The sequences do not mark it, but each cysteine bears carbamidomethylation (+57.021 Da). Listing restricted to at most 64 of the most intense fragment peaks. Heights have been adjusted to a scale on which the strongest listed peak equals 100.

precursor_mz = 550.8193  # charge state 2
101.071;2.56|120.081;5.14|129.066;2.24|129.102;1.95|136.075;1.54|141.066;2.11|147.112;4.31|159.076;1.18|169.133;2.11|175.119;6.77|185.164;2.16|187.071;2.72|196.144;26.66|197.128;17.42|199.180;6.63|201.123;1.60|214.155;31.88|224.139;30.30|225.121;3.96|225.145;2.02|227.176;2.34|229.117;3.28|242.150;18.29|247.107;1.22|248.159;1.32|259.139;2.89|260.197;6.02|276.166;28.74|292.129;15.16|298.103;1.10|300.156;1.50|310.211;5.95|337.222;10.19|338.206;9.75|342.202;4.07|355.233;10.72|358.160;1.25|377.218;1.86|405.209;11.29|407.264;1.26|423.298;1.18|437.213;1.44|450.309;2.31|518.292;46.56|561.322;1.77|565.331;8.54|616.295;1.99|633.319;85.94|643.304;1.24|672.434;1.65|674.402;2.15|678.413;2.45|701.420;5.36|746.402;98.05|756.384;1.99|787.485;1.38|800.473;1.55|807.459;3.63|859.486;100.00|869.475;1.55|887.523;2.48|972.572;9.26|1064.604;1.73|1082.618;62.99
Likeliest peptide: QLIIDLETR
ID confidence: possible
Not ruled out: QLILDLETR, possible
Mass alone cannot separate the I and L versions.
Identified fragments for the first candidate: a(1) (101.071); y(1) (175.119); LI-CO internal (199.180); ID-CO internal (201.123); a(2) (214.155); b(2)-H2O (224.139); b(2)-NH3 (225.121); LI internal (227.176); ID internal (229.117); b(2) (242.150); y(2)-NH3 (259.139); y(2) (276.166); b(3)-H2O (337.222); b(3)-NH3 (338.206); IID internal (342.202); b(3) (355.233); DLE internal (358.160); y(3) (405.209); b(4)-H2O (450.309); y(4) (518.292); b(5)-H2O (565.331); y(5)-NH3 (616.295); y(5) (633.319); b(6)-H2O (678.413); y(6) (746.402); b(7)-H2O (807.459); y(7) (859.486); y(8) (972.572)

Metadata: Digestion was done with trypsin. MS instrument: Orbitrap Fusion Lumos.